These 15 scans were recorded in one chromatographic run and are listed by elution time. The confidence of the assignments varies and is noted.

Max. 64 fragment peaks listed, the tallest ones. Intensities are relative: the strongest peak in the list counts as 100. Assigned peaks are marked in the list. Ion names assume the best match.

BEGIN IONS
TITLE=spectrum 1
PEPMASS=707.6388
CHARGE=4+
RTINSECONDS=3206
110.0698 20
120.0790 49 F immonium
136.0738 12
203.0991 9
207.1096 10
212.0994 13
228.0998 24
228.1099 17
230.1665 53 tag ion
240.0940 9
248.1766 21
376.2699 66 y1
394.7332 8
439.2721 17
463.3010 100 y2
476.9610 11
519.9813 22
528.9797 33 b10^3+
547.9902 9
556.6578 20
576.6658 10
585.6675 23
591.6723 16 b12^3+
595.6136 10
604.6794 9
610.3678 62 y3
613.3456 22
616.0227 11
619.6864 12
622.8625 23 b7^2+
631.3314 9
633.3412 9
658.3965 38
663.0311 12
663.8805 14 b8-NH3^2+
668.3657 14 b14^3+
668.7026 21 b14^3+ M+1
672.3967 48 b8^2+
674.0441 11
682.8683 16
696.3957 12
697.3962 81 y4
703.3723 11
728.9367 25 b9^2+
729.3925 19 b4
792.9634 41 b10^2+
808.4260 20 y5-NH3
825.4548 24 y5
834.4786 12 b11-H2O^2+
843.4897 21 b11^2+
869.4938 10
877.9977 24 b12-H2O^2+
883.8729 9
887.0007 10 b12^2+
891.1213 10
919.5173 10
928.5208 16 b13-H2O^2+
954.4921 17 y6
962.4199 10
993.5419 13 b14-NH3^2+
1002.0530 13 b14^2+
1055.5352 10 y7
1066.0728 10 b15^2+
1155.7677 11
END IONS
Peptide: [+229.1629]-LRDDK[+229.1629]TGVIQTSTEQSFSK[+229.1629]
Match confidence: very strong, 99%
Competing matches: none close
Monoisotopic mass: 2826.5696 Da
Matched intensity: 63%
Cleavages seen: 13 of 18
Protein match: Microtubule-associated protein 2 (Map2, P20357)
Precursor neutral mass: 2826.526 Da

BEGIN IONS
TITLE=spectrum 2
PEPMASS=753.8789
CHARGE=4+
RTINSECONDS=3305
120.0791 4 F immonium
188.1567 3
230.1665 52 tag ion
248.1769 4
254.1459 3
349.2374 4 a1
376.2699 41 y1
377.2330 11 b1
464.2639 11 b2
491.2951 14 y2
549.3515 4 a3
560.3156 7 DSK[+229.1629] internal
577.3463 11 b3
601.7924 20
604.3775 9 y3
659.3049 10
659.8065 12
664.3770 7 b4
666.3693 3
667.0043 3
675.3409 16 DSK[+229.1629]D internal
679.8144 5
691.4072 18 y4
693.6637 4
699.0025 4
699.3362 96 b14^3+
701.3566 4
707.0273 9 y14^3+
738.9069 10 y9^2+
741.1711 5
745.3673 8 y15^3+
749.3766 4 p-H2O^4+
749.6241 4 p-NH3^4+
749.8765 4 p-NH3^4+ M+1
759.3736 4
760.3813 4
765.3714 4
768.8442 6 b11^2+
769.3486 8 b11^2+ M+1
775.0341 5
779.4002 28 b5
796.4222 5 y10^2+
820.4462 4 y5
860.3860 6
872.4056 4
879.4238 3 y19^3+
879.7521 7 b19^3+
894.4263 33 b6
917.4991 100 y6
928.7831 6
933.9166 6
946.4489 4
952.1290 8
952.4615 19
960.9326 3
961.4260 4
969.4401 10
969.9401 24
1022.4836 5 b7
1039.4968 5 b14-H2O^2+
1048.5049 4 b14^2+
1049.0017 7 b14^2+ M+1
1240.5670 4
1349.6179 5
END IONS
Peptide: [+229.1629]-FSLSDDQNERDSK[+229.1629]DPESLDK[+229.1629]
Match confidence: very strong, 99%
Competing matches: none close
Monoisotopic mass: 3011.5292 Da
Matched intensity: 74%
Cleavages seen: 15 of 19
Protein match: Microtubule-associated protein (Map4, A0A0G2JFH2)
Precursor neutral mass: 3011.486 Da

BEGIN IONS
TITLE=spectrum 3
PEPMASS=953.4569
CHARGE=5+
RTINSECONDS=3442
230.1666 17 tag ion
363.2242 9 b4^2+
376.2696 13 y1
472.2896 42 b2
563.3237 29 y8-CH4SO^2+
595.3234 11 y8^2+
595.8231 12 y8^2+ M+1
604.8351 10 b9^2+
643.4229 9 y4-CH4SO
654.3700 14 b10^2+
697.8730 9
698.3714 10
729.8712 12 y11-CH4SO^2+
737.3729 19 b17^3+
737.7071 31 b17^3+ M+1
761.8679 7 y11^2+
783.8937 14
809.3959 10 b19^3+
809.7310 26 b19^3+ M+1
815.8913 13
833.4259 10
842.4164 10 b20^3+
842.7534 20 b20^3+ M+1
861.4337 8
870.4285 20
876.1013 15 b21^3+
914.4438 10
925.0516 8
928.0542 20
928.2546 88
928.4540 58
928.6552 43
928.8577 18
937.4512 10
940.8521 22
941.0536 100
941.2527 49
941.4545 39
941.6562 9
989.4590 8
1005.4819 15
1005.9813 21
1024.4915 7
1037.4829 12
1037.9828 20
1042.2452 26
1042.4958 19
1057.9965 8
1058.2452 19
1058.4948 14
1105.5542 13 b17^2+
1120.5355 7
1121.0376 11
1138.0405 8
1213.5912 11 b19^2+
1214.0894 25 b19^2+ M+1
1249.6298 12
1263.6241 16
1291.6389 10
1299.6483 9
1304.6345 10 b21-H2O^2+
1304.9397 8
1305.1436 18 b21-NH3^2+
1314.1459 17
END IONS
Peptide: [+229.1629]-LEPRPSVAEVPYRNQEDSEVTPSC[+57.0215]VGDM[+15.9949]ADNPRDAM[+15.9949]LK[+229.1629]
Match confidence: strong, 90%
Competing matches: none close
Monoisotopic mass: 4762.3043 Da
Matched intensity: 32%
Cleavages seen: 11 of 37
Protein match: Septin-9 (Septin9, Q80UG5)
Precursor neutral mass: 4762.248 Da

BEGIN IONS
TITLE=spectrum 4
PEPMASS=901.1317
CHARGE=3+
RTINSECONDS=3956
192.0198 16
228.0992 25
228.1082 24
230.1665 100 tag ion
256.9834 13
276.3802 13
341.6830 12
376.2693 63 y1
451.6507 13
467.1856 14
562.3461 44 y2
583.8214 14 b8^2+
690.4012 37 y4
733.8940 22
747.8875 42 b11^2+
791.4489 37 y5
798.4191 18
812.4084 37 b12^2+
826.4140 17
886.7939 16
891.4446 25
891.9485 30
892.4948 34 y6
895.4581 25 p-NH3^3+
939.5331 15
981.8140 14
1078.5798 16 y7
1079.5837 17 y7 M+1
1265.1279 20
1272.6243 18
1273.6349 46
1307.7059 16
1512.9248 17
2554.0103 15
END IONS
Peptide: [+229.1629]-GSGGSFSK[+229.1629]AQEEWTTGAWK[+229.1629]
Match confidence: strong, 90%
Competing matches: none close
Monoisotopic mass: 2700.4116 Da
Matched intensity: 53%
Cleavages seen: 8 of 18
Protein match: Secretory carrier-associated membrane protein 5 (Scamp5, Q9JKD3)
Precursor neutral mass: 2700.373 Da

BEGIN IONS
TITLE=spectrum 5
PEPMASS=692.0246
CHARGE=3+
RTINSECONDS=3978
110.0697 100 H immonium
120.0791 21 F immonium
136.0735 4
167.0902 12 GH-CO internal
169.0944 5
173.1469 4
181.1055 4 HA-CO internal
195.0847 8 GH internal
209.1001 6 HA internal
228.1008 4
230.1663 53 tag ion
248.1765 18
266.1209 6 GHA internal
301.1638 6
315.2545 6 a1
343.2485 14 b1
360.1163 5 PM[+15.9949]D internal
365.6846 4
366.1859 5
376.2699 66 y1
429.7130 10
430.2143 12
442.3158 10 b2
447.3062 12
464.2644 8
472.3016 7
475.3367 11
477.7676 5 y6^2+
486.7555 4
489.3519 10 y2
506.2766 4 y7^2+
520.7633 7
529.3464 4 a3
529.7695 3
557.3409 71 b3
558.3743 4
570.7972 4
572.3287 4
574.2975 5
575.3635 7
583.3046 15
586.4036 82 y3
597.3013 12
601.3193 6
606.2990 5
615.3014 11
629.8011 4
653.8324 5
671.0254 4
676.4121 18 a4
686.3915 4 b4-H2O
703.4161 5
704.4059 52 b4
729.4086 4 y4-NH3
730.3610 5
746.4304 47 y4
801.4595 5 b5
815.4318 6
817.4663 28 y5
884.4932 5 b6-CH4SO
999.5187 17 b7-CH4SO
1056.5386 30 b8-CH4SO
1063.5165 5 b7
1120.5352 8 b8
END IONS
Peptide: [+229.1629]-LVDFPM[+15.9949]DGHAC[+57.0215]PLK[+229.1629]
Match confidence: very strong, 99%
Competing matches: none close
Monoisotopic mass: 2073.0793 Da
Matched intensity: 76%
Cleavages seen: 12 of 13
Protein match: Gamma-aminobutyric acid receptor subunit alpha-4 (Gabra4, Q9D6F4)
Precursor neutral mass: 2073.052 Da

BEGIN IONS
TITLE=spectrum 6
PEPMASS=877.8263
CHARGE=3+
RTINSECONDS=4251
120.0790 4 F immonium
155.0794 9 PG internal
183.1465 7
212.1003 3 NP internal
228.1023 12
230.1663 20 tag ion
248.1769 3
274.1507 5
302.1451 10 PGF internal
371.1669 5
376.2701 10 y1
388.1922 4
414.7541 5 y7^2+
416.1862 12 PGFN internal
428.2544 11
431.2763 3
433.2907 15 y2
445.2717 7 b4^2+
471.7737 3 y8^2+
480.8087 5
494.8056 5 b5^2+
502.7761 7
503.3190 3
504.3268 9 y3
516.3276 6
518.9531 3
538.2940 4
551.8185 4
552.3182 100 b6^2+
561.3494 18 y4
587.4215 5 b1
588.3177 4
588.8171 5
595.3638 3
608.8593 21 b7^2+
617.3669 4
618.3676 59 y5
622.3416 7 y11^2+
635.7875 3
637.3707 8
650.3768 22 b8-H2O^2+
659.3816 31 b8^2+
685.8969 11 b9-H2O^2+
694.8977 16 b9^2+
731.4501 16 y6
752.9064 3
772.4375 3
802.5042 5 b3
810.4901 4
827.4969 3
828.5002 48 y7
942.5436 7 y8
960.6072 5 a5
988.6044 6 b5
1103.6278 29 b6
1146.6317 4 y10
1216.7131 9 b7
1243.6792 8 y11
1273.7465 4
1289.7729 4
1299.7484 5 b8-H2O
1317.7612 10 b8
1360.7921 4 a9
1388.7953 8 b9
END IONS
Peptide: [+229.1629]-K[+229.1629]SQSVDITAPGFNPLGGAGK[+229.1629]
Match confidence: very strong, 99%
Competing matches: none close
Monoisotopic mass: 2630.5000 Da
Matched intensity: 81%
Cleavages seen: 17 of 19
Protein match: Oxidation resistance protein 1 (Oxr1, Q4KMM3)
Precursor neutral mass: 2630.457 Da

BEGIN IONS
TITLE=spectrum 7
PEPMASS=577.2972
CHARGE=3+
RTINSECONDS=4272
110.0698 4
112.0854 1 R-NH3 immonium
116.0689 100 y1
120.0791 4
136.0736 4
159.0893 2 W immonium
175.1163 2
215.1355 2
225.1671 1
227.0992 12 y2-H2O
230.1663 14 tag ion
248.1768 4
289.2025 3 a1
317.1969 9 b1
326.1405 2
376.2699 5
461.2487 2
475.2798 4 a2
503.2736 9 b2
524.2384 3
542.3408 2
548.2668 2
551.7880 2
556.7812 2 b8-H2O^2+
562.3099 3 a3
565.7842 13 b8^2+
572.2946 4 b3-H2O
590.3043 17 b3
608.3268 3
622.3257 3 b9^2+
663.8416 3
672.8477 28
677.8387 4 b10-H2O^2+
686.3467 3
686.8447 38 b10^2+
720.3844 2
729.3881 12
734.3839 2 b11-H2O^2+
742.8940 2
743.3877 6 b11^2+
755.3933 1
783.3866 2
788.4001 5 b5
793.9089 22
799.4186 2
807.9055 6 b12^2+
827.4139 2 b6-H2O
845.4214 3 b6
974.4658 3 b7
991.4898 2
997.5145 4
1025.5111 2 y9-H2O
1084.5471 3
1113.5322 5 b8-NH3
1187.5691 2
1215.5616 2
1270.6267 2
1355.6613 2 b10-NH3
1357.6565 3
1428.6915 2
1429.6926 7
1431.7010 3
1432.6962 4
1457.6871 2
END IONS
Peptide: [+229.1629]-SWSPTGERLELEP
Match confidence: very strong, 99%
Competing matches: none close
Monoisotopic mass: 1728.8886 Da
Matched intensity: 64%
Cleavages seen: 11 of 12
Protein match: Hematopoietic progenitor cell antigen CD34 (Cd34, Q3TJP6)
Precursor neutral mass: 1728.870 Da

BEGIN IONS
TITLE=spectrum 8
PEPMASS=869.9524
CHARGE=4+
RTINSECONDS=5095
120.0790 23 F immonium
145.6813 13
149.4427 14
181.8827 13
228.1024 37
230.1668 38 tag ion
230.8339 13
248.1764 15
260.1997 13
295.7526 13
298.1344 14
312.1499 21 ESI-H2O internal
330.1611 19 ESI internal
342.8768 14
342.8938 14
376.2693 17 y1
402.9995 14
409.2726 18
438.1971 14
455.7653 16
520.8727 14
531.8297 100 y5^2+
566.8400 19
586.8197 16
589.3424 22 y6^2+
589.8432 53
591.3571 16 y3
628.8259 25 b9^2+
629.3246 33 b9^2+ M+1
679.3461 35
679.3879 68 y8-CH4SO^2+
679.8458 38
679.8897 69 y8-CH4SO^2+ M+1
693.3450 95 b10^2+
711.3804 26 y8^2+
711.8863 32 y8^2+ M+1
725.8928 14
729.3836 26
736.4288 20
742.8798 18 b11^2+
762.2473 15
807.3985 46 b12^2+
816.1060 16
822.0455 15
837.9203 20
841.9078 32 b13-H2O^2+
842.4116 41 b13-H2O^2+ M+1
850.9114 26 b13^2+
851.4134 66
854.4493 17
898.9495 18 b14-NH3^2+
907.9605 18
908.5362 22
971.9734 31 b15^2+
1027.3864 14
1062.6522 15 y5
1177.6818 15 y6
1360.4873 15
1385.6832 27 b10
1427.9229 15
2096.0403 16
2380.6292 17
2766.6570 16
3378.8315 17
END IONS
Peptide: [+229.1629]-IREYFGGFGEVESIELPM[+15.9949]DNK[+229.1629]TNK[+229.1629]
Match confidence: strong, 90%
Competing matches: none close
Monoisotopic mass: 3475.8266 Da
Matched intensity: 53%
Cleavages seen: 11 of 23
Protein match: Heterogeneous nuclear ribonucleoprotein D0 (Hnrnpd, Q60668)
Precursor neutral mass: 3475.780 Da

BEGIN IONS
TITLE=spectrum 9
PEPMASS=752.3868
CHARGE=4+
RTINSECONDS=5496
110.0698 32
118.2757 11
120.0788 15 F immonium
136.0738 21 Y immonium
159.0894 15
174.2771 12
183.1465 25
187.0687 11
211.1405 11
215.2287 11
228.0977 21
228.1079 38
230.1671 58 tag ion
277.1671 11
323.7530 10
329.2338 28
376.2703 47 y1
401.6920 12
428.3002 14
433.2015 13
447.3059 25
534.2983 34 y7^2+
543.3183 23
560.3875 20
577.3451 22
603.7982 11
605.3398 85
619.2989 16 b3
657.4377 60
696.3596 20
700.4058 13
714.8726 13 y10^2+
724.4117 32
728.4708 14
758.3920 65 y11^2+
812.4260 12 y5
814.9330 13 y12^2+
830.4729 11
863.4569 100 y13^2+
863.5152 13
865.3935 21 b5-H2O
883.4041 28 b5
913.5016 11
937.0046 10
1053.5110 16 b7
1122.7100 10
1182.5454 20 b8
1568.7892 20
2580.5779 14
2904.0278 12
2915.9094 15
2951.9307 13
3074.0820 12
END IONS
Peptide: [+229.1629]-QM[+15.9949]NYTIGEVPISFVDRVYGESK[+229.1629]
Match confidence: strong, 90%
Competing matches: none close
Monoisotopic mass: 3005.5574 Da
Matched intensity: 39%
Cleavages seen: 11 of 21
Protein match: Dolichol-phosphate mannosyltransferase subunit 1 (Dpm1, O70152)
Precursor neutral mass: 3005.518 Da

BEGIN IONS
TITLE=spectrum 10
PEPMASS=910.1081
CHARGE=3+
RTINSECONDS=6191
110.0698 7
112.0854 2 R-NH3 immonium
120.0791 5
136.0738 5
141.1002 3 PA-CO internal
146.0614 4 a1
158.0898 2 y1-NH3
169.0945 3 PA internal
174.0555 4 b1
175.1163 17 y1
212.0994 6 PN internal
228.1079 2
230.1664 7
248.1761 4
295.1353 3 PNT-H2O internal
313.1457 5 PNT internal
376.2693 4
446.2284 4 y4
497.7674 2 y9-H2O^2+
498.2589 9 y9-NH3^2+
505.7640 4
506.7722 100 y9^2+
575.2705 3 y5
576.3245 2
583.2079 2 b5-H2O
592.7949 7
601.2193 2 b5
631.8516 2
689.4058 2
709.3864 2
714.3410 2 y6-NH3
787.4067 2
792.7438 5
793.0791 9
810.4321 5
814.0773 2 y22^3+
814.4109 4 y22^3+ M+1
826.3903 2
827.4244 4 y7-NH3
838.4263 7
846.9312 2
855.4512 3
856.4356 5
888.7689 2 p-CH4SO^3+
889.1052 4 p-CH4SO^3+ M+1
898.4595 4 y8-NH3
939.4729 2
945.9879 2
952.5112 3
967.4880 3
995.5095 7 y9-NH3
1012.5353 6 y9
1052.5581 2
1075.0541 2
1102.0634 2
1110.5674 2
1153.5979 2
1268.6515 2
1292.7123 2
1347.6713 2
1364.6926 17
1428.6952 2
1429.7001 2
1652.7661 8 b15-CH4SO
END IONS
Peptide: [+42.0106]-MDPNTIIEALRGTM[+15.9949]DPALREAAER
Match confidence: strong, 90%
Competing matches: none close
Monoisotopic mass: 2727.3320 Da
Matched intensity: 61%
Cleavages seen: 7 of 23
Protein match: Importin-7 (Ipo7, Q9EPL8)
Precursor neutral mass: 2727.302 Da

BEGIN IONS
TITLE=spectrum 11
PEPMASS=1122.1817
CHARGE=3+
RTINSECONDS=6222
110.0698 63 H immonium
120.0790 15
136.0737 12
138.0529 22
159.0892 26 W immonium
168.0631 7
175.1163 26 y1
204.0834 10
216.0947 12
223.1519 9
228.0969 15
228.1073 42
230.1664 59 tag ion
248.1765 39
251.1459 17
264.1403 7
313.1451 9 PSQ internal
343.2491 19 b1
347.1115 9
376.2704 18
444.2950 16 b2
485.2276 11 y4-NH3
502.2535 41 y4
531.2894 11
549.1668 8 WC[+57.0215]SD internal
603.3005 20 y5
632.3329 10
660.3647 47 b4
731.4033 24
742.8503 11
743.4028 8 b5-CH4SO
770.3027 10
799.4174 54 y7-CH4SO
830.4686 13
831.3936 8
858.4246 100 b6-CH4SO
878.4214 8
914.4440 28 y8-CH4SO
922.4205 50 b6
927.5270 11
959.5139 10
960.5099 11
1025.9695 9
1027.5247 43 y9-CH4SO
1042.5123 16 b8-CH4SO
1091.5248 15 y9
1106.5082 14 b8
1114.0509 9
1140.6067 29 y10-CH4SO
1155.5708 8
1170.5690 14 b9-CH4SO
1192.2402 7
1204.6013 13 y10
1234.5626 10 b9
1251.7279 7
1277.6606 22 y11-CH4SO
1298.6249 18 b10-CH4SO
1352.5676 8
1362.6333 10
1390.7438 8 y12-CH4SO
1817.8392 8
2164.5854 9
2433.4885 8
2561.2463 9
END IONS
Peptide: [+229.1629]-LTTDM[+15.9949]DPSQQWC[+57.0215]SDLHLLDM[+15.9949]LTPTER
Match confidence: strong, 90%
Competing matches: none close
Monoisotopic mass: 3363.5624 Da
Matched intensity: 64%
Cleavages seen: 11 of 25
Protein match: Intersectin-1 (Itsn1, Q9Z0R4)
Precursor neutral mass: 3363.523 Da

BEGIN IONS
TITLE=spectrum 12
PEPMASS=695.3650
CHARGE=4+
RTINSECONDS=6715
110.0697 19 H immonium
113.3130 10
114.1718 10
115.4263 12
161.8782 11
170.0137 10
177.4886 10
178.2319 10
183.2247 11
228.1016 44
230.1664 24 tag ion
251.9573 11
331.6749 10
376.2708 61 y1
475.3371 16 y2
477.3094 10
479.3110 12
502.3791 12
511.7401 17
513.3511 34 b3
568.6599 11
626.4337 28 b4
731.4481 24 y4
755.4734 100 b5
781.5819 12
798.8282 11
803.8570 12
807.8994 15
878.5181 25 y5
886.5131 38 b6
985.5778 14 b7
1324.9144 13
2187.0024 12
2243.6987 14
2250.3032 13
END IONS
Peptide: [+229.1629]-ALVIEMVLATDMSC[+57.0215]HFQQVK[+229.1629]
Match confidence: strong, 90%
Competing matches: none close
Monoisotopic mass: 2777.4684 Da
Matched intensity: 55%
Cleavages seen: 9 of 19
Protein match: Dual specificity calcium/calmodulin-dependent 3',5'-cyclic nucleotide phosphodiesterase 1B (Pde1b, Q01065)
Precursor neutral mass: 2777.431 Da

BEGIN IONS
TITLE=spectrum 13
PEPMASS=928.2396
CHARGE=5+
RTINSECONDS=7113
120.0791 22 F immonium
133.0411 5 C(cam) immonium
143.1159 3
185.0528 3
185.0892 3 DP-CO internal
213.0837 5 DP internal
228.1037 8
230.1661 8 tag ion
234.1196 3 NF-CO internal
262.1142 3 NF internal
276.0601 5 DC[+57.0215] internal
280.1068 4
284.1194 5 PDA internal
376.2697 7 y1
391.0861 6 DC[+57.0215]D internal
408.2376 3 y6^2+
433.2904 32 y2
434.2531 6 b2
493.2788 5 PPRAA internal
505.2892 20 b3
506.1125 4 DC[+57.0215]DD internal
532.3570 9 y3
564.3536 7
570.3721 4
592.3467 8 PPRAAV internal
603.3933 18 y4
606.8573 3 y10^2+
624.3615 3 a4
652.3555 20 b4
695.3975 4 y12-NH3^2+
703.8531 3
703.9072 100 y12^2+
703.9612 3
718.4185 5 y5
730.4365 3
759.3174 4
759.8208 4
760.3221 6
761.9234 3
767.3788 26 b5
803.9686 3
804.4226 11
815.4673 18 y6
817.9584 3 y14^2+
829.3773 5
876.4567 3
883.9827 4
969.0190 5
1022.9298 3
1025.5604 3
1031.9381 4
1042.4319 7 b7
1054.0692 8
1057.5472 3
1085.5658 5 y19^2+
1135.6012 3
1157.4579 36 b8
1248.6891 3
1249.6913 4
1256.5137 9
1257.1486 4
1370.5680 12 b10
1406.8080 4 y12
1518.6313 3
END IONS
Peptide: [+229.1629]-GFAFDC[+57.0215]DDVNFTTDNLC[+57.0215]FVGLM[+15.9949]SMIDPPRAAVPDAVGK[+229.1629]
Match confidence: weak, 45%
Competing matches: [+229.1629]-GFAFDC[+57.0215]DDVNFTTDNLC[+57.0215]FVGLMSM[+15.9949]IDPPRAAVPDAVGK[+229.1629] [weak, 45%]
The fragments leave the site open.
Protein match: Sodium/potassium-transporting ATPase subunit alpha-3 (Atp1a3, Q6PIC6)
Precursor neutral mass: 4636.162 Da

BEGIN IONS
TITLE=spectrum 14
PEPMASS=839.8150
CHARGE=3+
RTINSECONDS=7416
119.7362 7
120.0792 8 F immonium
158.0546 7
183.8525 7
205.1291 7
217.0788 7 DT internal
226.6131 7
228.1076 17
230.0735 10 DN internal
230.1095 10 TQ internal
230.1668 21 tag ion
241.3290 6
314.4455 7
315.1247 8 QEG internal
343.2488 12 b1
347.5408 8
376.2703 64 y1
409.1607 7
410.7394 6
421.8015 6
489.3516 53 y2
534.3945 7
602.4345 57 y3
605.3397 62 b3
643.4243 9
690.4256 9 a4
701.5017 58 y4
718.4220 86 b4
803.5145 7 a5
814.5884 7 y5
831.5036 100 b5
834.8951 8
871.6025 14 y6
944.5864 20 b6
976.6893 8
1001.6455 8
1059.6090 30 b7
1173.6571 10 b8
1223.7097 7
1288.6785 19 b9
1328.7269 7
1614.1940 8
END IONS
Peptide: [+229.1629]-IFDIIIDNDTQEGIVILK[+229.1629]
Match confidence: very strong, 99%
Competing matches: none close
Monoisotopic mass: 2516.4507 Da
Matched intensity: 82%
Cleavages seen: 14 of 17
Protein match: Cadherin 19, type 2 (Cdh19, E9Q3A7)
Precursor neutral mass: 2516.423 Da

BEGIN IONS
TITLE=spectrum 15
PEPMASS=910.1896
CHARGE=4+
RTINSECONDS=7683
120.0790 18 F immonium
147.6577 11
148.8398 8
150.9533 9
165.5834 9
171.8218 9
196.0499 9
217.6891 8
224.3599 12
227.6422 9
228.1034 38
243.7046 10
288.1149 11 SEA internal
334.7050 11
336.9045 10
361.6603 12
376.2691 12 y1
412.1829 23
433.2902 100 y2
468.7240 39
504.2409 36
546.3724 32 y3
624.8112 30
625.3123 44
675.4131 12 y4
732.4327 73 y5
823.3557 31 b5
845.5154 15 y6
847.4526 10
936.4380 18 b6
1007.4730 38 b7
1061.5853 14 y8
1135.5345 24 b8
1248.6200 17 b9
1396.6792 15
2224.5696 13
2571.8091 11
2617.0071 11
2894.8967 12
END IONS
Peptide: [+229.1629]-SEEM[+15.9949]TLAQLFLQSEAAYC[+57.0215]C[+57.0215]VSELGELGK[+229.1629]
Match confidence: strong, 90%
Competing matches: none close
Monoisotopic mass: 3636.7767 Da
Matched intensity: 50%
Cleavages seen: 12 of 27
Protein match: V-type proton ATPase 116 kDa subunit a 1 (Atp6v0a1, Q9Z1G4)
Precursor neutral mass: 3636.729 Da

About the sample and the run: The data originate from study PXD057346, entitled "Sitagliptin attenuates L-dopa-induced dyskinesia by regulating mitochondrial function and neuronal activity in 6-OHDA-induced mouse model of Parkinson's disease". The sample was sourced from Mus musculus. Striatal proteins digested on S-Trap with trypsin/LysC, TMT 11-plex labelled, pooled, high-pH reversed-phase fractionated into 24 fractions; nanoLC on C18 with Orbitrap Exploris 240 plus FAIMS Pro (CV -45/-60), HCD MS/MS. Experimental condition: run type: fraction series; material: striatum; mixed conditions: vehicle + L-dopa and sitagliptin + L-dopa; fraction: fraction 09. Proteolysis was carried out with trypsin. These are HCD spectra acquired on Orbitrap Exploris 240.